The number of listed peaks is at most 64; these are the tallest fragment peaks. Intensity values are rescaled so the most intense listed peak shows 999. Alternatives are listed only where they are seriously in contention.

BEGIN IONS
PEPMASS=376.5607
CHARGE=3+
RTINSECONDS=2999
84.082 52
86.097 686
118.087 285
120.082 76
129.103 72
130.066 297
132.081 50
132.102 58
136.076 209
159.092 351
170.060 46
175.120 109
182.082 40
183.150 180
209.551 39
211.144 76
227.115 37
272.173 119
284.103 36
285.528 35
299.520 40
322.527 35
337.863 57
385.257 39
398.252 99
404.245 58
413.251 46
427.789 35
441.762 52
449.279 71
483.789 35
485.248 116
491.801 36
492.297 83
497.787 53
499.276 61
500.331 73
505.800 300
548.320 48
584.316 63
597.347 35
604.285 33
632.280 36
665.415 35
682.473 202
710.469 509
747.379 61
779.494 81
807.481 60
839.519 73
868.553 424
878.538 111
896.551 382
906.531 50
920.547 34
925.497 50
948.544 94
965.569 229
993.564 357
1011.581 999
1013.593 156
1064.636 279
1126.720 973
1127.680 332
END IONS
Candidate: SRKKPIWNV
How sure: 0.99
Lower-ranked matches: none found
Calculated mass: 1126.6611 Da | Precursor error: -0.7 ppm | Bond coverage: 4 of 8 | Residues whose order the peaks leave open: S1-K4, P5-I6
Peak labels: 84.08 = immonium K-NH3, 86.10 = immonium L/I, 118.09 = y1, 159.09 = immonium W, 227.12 = b2-NH3, 500.33 = b4, 505.80 = b8 2+, 682.47 = a6, 710.47 = b6, 868.55 = a7, 878.54 = b7-H2O, 896.55 = b7, 993.56 = b8-NH3

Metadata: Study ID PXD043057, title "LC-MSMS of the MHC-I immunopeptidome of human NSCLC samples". The sample was prepared from Homo sapiens. Experimental condition: material: lung tumor tissue; clinical group: non-small cell lung carcinoma; extract: MHC class I immunoprecipitation (W6/32), eluted peptides. The peptides under study were measured in the absence of a protease digestion step. Acquisition was done on orbitrap.